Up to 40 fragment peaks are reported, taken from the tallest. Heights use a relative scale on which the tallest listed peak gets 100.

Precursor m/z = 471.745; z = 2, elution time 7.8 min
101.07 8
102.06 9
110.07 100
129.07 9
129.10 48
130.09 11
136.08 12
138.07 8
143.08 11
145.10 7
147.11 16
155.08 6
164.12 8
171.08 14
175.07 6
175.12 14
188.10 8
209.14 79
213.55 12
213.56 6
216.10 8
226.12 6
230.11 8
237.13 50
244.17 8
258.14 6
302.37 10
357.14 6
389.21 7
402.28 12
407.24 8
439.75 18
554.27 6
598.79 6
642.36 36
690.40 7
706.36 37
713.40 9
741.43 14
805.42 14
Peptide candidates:
1) HVGIM[Oxidation]NQK (99%)
PTMs: oxidation on M5
Chemical formula: C39H67N13O12S
Calculated mass: 941.4753 Da
Cleavages seen: 5 of 7
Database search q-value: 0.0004
Identified fragments:
147.11,y1
389.21,y3
706.36,y6
805.42,y7
237.13,b2
407.24,b4
554.27,b5
129.10,y1-H2O
130.09,y1-NH3
258.14,y2-NH3
642.36,y6-CH4SO
741.43,y7-CH4SO
209.14,a2
439.75,p-CH4SO^2+
101.07,imm(Q)
110.07,imm(H)

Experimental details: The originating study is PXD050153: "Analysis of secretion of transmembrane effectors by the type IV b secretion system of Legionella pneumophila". The sample analysed here came from Legionella pneumophila. The proteins were cleaved with trypsin. Tandem mass spectra were obtained on Q Exactive by means of HCD fragmentation.